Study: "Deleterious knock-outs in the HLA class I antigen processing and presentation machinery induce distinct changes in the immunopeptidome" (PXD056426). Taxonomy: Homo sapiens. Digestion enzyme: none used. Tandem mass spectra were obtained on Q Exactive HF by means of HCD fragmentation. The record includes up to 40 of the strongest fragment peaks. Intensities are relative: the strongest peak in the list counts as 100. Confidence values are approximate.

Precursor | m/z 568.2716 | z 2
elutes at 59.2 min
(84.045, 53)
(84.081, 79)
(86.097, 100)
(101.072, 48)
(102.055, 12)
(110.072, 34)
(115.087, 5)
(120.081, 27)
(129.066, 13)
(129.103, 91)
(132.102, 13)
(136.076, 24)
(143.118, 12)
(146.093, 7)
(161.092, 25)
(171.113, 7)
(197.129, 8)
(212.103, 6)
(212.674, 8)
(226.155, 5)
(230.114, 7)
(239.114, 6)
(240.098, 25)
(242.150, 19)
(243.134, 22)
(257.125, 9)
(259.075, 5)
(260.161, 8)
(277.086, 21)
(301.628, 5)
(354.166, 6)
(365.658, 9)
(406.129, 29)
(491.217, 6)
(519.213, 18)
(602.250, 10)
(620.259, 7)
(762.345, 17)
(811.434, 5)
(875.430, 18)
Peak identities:
- 132.102: y1 +L
- 260.161: y2 +Q
- 277.086: b2 +M(ox)E
- 406.129: b3 +E
- 519.213: b4 +I
- 620.259: b5 +T
- 242.150: y2-H2O
- 243.134: y2-NH3
- 259.075: b2-H2O
- 602.250: b5-H2O
- 491.217: a4
- 84.045: immonium E-H2O
- 86.097: immonium L/I
- 101.072: immonium Q
- 102.055: immonium E
Peptide: M(ox)EEITQQQL - very high
Mods: oxidation on M1; Formula: C46H78N12O19S; Mass error: +5.2 ppm; Matched intensity: 45%; Cleavages seen: 6 of 8; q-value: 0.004; Source protein: Serine/threonine-protein kinase mTOR (MTOR, P42345); Protein's organism: Homo sapiens; Neutral mass: 1134.529 Da; Order not shown by the fragments: M1-E2